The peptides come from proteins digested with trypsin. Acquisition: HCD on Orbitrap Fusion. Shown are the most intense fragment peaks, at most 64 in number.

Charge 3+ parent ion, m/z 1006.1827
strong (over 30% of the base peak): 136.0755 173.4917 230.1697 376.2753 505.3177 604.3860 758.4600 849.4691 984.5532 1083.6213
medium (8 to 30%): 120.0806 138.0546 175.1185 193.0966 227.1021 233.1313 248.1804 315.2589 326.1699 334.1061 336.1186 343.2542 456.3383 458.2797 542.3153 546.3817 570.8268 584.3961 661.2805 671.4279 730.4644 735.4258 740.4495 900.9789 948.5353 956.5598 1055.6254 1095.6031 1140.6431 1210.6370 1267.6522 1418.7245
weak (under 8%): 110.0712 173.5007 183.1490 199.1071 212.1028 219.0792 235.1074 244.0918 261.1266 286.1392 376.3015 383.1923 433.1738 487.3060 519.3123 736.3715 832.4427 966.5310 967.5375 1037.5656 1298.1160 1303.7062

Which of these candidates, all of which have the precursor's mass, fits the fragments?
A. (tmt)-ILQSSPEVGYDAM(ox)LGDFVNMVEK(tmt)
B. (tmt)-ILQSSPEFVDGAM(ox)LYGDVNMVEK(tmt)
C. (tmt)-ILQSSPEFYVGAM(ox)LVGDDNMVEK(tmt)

Answer: A
Ion types: b and y; matched: 19 for A, 12 for B and 11 for C.

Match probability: 99%
Annotated peaks: 120.0806 = imm. F; 136.0755 = imm. Y; 199.1071 = PE-CO internal; 219.0792 = AM(ox) internal; 227.1021 = PE internal; 230.1697 = intact tag; 233.1313 = M(ox)L-CO internal; 261.1266 = M(ox)L internal; 286.1392 = EVG internal; 315.2589 = a1; 326.1699 = PEV internal; 334.1061 = DAM(ox) internal; 336.1186 = GYD internal; 343.2542 = b1; 376.2753 = y1; 383.1923 = PEVG internal; 433.1738 = M(ox)LGD internal; 456.3383 = b2; 487.3060 = y2-H2O; 505.3177 = y2; 584.3961 = b3; 604.3860 = y3; 661.2805 = PEVGYD internal; 671.4279 = b4; 730.4644 = a5; 735.4258 = y4; 740.4495 = b5-H2O; 758.4600 = b5; 832.4427 = y5-NH3; 849.4691 = y5; 948.5353 = y6; 956.5598 = a7; 967.5375 = b7-NH3; 984.5532 = b7; 1055.6254 = a8; 1083.6213 = b8; 1095.6031 = y7; 1140.6431 = b9; 1210.6370 = y8; 1267.6522 = y9; 1303.7062 = b10; 1418.7245 = b11